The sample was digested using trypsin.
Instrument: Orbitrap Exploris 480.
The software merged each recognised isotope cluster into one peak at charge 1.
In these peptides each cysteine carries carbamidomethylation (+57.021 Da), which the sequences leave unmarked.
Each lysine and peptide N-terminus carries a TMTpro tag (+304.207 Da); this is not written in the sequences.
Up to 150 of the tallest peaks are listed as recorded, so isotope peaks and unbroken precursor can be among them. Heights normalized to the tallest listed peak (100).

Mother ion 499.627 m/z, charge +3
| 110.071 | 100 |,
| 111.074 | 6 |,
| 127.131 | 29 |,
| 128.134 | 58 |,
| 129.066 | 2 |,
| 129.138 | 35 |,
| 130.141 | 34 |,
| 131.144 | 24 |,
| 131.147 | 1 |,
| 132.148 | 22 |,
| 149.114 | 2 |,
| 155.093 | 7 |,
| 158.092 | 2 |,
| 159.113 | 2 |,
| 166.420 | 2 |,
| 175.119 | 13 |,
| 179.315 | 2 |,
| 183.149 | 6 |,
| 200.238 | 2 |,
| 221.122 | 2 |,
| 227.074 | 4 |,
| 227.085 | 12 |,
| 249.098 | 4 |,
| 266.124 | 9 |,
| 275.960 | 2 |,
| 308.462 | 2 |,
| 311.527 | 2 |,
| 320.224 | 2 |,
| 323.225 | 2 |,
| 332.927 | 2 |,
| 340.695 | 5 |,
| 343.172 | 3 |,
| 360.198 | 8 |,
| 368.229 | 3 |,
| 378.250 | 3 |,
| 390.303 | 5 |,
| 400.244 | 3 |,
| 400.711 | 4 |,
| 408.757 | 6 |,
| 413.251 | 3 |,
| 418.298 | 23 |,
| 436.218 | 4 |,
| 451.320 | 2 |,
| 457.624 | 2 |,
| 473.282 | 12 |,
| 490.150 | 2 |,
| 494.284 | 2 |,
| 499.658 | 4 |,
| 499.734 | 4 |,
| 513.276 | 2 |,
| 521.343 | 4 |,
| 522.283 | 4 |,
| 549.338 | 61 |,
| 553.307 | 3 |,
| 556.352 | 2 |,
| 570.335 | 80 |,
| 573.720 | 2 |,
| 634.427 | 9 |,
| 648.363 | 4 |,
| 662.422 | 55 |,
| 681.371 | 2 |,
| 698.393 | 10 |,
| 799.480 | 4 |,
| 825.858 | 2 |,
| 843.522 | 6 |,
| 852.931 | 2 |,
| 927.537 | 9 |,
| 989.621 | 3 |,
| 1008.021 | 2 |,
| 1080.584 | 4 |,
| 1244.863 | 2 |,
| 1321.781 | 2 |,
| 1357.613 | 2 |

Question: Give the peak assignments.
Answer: 175.119 y1 | 360.198 y4 | 473.282 y5 | 570.335 y6 | 698.393 y7 | 418.298 b1 | 549.338 b2 | 662.422 b3 | 799.480 b4 | 400.244 b4^2 | 927.537 b5 | 158.092 y1-NH3 | 343.172 y4-NH3 | 553.307 y6-NH3 | 681.371 y7-NH3 | 390.303 a1 | 521.343 a2 | 634.427 a3 | 129.066 internal GA | 266.124 internal HQ | 110.071 Imm-H | 127.131 tag reporter | 128.134 tag reporter | 129.138 tag reporter | 130.141 tag reporter | 131.144 tag reporter | 131.147 tag reporter | 132.148 tag reporter | 111.074 Imm-H M+1

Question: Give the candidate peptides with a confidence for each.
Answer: IMIHQPLGGAR (0.99)

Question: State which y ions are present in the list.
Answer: y1, y4, y5, y6 and y7.

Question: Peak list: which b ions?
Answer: b1, b2, b3, b4 and b5.